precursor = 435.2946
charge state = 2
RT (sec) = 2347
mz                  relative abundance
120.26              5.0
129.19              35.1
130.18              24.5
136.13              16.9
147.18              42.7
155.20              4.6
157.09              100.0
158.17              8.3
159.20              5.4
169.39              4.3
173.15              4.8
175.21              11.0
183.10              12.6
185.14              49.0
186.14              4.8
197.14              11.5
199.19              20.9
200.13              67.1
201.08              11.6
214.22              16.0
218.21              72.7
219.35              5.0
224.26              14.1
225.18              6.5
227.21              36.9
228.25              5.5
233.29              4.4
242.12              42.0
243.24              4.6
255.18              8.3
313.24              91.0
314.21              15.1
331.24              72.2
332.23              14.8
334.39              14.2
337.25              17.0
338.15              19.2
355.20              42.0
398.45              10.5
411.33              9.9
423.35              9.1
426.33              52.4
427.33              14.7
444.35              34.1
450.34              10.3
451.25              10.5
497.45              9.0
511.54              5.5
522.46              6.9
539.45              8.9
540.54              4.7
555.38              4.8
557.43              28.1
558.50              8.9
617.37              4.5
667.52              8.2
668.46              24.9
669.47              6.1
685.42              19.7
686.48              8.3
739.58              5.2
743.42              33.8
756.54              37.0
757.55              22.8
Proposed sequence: IAQLIIAK
Confidence: 99%
Could also be: none
Mods: none
Monoisotopic mass: 868.5746 Da
Explained intensity: 55%
Bonds covered: 7 of 7
Source protein: Deoxyuridine 5'-triphosphate nucleotidohydrolase (dut, A0A1G5BW74)
Order not shown by the fragments: none
Fragment ions:
147.18	y1
218.21	y2
331.24	y3
444.35	y4
557.43	y5
685.42	y6
756.54	y7
185.14	b2
313.24	b3
539.45	b5
129.19	y1-18
200.13	y2-18
668.46	y6-17
739.58	y7-17
522.46	b5-17
157.09	a2
558.50	y5 isotope
669.47	y6-17 isotope
686.48	y6 isotope
757.55	y7 isotope

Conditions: Taxon: Flavobacterium sp. 316. The proteins were cleaved with trypsin. The peptides were measured on Orbitrap Fusion ETD. Fragment tolerance: 0.5 m/z.